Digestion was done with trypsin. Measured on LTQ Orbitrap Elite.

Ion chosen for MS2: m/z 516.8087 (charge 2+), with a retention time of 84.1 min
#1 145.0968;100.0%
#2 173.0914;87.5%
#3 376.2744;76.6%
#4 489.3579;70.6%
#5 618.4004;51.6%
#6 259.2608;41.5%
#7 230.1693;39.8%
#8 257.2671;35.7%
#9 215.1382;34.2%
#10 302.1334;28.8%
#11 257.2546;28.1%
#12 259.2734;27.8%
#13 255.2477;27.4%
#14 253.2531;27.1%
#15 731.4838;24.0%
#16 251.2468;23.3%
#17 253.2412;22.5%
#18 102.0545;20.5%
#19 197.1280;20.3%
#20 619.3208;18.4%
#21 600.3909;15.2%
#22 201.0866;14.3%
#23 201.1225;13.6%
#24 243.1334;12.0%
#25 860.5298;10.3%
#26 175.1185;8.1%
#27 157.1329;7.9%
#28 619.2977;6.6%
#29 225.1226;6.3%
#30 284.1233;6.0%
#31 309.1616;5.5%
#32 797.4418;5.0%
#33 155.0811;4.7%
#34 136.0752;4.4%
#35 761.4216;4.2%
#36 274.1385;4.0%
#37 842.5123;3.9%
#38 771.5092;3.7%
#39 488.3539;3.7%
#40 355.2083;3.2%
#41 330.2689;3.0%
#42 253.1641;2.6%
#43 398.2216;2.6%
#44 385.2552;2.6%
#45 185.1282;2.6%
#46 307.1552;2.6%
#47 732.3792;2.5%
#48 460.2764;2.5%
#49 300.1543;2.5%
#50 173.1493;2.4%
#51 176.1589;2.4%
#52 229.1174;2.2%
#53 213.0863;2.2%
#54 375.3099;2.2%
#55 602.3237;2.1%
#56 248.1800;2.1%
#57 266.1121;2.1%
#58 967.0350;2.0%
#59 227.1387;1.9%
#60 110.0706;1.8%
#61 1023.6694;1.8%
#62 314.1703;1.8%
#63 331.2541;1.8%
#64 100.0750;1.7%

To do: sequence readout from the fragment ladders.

With a charge of 2+, the precursor at m/z 516.8087 amounts to 1031.603 Da as a neutral molecule.

We read the y series from the C-terminus, starting from water plus a proton (19.018):
y1 376.2744: +357.2566 = K(+229.16)
y2 489.3579: +113.0835 = L/I
y3 618.4004: +129.0425 = E
y4 731.4838: +113.0834 = L/I
y5 860.5298: +129.0460 = E
Remaining mass between the last y ion and MH+: 172.08 = a gap consistent with A + T

Start at 1.007 (a proton) and follow the b series from the N-terminus:
b2 173.0914: +172.0841 = a gap consistent with A + T
b3 302.1334: +129.0420 = E

These steps get as far as <172.0841>ELELK(tmt), leaving the gaps open. Read L as L or I.

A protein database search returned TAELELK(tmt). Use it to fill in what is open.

TA weighs 172.085, for the gap of 172.0841.
The peptide's calculated mass is 1031.607 Da.

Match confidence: confident, 98%
Peak annotations:
| m/z | ion |
|---|---|
| 376.27 | y1 |
| 489.36 | y2 |
| 618.40 | y3 |
| 731.48 | y4 |
| 860.53 | y5 |
| 173.09 | b2 |
| 302.13 | b3 |
| 600.39 | y3-H2O |
| 842.51 | y5-H2O |
| 155.08 | b2-H2O |
| 284.12 | b3-H2O |
| 145.10 | a2 |
| 274.14 | a3 |
| 201.09 | int(AE) |
| 215.14 | int(EL-CO) |
| 225.12 | int(EL-H2O) |
| 243.13 | int(EL) |
| 314.17 | int(AEL) |
| 102.05 | E immonium |
| 230.17 | tag ion |